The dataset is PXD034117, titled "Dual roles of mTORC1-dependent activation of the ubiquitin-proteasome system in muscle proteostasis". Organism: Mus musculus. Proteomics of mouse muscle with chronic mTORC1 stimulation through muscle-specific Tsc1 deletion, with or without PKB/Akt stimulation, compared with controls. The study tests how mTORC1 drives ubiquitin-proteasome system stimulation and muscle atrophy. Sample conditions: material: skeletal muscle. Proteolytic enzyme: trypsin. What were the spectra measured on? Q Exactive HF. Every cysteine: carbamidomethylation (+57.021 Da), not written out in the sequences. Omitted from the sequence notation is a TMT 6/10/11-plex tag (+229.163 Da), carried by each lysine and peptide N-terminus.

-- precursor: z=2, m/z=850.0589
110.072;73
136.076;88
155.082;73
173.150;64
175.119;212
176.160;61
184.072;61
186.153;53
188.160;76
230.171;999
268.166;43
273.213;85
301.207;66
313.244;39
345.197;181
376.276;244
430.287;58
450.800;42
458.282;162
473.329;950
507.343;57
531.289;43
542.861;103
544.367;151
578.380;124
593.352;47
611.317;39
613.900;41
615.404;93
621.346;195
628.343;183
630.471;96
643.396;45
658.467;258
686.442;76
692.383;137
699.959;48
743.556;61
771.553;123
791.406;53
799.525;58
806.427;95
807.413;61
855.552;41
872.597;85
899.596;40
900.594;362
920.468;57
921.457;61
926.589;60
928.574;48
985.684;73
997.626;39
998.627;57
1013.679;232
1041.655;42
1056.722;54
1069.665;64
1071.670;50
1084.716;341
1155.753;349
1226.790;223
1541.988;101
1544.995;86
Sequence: AKLELAAAPK
Certainty: very strong
Lower-ranked matches: -
Mods: only the fixed ones; Formula: C70[13C]12H142N15[15N]3O19; Calculated monoisotopic mass: 1698.1012 Da; Mass error: +1.2 ppm; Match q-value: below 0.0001; Protein match: Titin (Ttn, A2ASS6); Location: 14781-14790; Protein's organism: Mus musculus; Measured neutral mass: 1698.103 Da
Matched peaks: 376.28: y1, 473.33: y2, 544.37: y3, 615.40: y4, 686.44: y5, 799.53: y6, 928.57: y7, 1041.66: y8, 699.96: y9²⁺, 301.21: b1, 658.47: b2, 771.55: b3, 900.59: b4, 1013.68: b5, 507.34: b5²⁺, 1084.72: b6, 542.86: b6²⁺, 1155.75: b7, 578.38: b7²⁺, 1226.79: b8, 613.90: b8²⁺, 273.21: a1, 630.47: a2, 743.56: a3, 872.60: a4, 985.68: a5, 1056.72: a6, 230.17: intact tag